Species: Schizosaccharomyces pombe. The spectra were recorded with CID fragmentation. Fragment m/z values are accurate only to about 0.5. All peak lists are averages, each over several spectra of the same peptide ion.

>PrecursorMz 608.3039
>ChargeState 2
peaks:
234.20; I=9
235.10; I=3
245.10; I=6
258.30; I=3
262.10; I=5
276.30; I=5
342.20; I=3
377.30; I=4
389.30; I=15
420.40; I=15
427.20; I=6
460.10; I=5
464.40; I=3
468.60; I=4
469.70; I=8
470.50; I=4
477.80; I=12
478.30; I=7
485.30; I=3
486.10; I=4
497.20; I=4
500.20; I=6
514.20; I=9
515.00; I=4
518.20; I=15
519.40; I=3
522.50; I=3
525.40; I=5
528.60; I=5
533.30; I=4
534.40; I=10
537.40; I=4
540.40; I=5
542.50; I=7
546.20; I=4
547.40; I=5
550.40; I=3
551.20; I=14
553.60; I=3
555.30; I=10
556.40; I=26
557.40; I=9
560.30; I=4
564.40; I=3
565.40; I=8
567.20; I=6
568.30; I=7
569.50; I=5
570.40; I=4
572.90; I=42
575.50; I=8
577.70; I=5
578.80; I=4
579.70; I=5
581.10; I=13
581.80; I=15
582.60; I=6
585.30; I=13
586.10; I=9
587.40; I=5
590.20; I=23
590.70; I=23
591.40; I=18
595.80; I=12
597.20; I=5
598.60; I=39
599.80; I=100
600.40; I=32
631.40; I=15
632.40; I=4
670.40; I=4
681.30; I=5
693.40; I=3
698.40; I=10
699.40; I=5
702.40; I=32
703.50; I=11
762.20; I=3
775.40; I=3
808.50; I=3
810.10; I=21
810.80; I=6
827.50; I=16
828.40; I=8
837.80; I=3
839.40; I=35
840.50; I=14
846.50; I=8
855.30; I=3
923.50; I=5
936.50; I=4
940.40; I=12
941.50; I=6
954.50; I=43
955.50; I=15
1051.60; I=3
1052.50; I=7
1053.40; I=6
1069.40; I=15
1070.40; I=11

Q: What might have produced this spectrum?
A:
1. NFDHAIELEK	very strong

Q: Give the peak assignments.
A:
954.50: y_8
839.40: y_7
702.40: y_6
827.50: b_7
955.50: y_8+i
420.40: y_7²⁺
389.30: y_3
1069.40: b_9
631.40: y_5
518.20: y_4
840.50: y_7+i
551.20: y_9²⁺
585.30: b_5
477.80: y_8²⁺
940.40: b_8
703.50: y_6+i
1070.40: b_9+i
698.40: b_6
234.20: a_2
514.20: b_4
828.40: b_7+i
568.30: b_5-NH3
1052.50: b_9-NH3
245.10: b_2-NH3
567.20: b_5-H2O
941.50: b_8+i
1053.40: b_9-NH3+i
262.10: b_2
923.50: b_8-NH3
699.40: b_6+i
276.30: y_2
681.30: b_6-NH3
936.50: y_8-H2O
497.20: b_4-NH3
377.30: b_3
632.40: y_5+i

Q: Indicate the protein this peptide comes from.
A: Probable mitochondrial import receptor subunit tom70 (tom70, O14217), residues 505 to 514.

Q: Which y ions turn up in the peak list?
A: y2, y3, y4, y5, y6, y7, y8 and y9.